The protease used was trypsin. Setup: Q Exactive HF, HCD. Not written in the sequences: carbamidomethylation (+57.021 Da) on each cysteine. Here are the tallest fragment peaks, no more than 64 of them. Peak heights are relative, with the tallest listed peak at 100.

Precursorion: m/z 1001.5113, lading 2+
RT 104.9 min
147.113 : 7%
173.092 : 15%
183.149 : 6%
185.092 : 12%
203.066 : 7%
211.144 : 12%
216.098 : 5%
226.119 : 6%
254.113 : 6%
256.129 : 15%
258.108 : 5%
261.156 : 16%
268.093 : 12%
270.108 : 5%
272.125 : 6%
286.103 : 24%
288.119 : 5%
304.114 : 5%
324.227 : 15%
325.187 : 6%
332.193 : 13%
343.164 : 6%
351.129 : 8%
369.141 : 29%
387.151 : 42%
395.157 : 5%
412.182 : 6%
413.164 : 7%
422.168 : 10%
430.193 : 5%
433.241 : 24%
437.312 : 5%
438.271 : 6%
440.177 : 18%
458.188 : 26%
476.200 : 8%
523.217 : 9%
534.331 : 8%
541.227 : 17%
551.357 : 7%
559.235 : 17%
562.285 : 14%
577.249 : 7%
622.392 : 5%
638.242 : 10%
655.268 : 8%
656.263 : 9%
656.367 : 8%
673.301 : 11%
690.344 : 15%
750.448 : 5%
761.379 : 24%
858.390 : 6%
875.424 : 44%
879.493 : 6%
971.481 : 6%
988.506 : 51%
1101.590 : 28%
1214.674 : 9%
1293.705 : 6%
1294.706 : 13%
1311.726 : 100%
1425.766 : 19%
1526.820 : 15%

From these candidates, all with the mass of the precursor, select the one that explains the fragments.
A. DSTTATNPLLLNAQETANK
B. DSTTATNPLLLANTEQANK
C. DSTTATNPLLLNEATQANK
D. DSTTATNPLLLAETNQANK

The answer is A. The b and y ions that match come to 19 for A, 16 for B, 16 for C and 15 for D.

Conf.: 0.99
Fragment assignments: y12 (1311.726) | y9 (988.506) | y8 (875.424) | b4-H2O (387.151) | y10 (1101.590) | b5-H2O (458.188) | b3-H2O (286.103) | y4 (433.241) | y7 (761.379) | y13 (1425.766) | b6-H2O (559.235) | y2 (261.156) | y14 (1526.820) | int. PLL (324.227) | int. TA (173.092) | y6 (690.344) | y5 (562.285) | y12-NH3 (1294.706) | y3 (332.193) | int. PL (211.144) | y11 (1214.674) | b5 (476.200) | y12²⁺ (656.367) | b2 (203.066) | int. PLLLN (551.357) | b6 (577.249) | y1 (147.113) | int. NPL (325.187) | y8-NH3 (858.390) | int. PL-CO (183.149) | int. NPLL (438.271) | y9-NH3 (971.481) | b3 (304.114) | int. PLLL (437.312) | int. TN (216.098) | int. PLLLNA (622.392) | int. QE (258.108) | int. AQET (430.193)